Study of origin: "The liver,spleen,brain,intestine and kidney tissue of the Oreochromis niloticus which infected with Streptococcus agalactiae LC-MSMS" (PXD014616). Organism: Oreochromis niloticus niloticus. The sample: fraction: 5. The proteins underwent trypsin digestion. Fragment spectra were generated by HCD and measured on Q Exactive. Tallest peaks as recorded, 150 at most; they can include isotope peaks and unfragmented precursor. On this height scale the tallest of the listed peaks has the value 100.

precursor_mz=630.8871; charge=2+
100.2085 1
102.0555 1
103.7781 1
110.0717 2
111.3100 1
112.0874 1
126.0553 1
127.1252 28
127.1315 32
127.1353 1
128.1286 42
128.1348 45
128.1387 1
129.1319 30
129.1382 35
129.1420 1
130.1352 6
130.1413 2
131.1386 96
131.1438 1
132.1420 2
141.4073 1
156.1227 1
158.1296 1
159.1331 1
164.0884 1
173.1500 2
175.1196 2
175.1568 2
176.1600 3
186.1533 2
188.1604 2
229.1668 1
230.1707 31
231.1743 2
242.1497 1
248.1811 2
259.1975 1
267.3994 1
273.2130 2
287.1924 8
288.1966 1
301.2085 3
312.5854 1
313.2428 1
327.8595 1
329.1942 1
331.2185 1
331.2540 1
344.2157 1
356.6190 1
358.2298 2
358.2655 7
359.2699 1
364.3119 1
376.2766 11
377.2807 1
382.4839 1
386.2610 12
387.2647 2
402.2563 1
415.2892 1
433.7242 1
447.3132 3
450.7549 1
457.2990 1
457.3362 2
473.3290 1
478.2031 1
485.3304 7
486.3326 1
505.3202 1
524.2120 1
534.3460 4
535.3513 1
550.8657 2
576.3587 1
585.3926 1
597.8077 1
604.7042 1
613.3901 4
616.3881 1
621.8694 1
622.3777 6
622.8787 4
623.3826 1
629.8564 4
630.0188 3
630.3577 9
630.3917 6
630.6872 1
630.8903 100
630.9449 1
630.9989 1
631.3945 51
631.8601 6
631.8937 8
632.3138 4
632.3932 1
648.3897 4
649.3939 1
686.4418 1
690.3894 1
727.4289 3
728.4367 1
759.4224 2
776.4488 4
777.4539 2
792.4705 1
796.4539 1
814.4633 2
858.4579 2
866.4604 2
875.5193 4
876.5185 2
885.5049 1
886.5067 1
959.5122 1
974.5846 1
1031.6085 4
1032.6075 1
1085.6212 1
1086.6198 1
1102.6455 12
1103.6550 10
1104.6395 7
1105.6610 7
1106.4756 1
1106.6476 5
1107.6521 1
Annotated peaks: 376.2766 is y1, 447.3132 is y2, 534.3460 is y3, 648.3897 is y4, 776.4488 is y5, 875.5193 is y6, 974.5846 is y7, 287.1924 is b1, 386.2610 is b2, 485.3304 is b3, 613.3901 is b4, 727.4289 is b5, 814.4633 is b6, 885.5049 is b7, 759.4224 is y5-NH3, 796.4539 is b6-H2O, 259.1975 is a1, 358.2655 is a2, 457.3362 is a3, 585.3926 is a4, 622.3777 is precursor-NH3^2, 630.8903 is precursor^2, 230.1707 is whole tag, 127.1252 is reporter, 127.1315 is reporter, 127.1353 is reporter, 128.1286 is reporter, 128.1348 is reporter, 128.1387 is reporter, 129.1319 is reporter, 129.1382 is reporter, 129.1420 is reporter, 130.1352 is reporter, 130.1413 is reporter, 131.1386 is reporter, 131.1438 is reporter, 132.1420 is reporter 13C, 231.1743 is whole tag 13C, 288.1966 is b1 13C, 359.2699 is a2 13C, 377.2807 is y1 13C, 387.2647 is b2 13C, 486.3326 is b3 13C, 535.3513 is y3 13C, 622.8787 is precursor-NH3^2 13C, 623.3826 is precursor-NH3^2 13C2, 631.3945 is precursor^2 13C, 631.8937 is precursor^2 13C2, 632.3932 is precursor^2 13C3, 649.3939 is y4 13C, 728.4367 is b5 13C, 777.4539 is y5 13C, 876.5185 is y6 13C, 886.5067 is b7 13C
Hits:
1. (tmt)-GVVQNSAK(tmt), probability 99%
Modifications: a TMT 6/10/11-plex tag on the N-terminus and a TMT 6/10/11-plex tag on K8; Chemical formula: C49[13C]8H99N13[15N]2O16; Share of listed intensity explained: 82%; Bonds covered: 7 of 7; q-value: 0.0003; Protein's organism: Oreochromis niloticus; Observed mass: 1259.760 Da; Order not fixed by the main ion series: none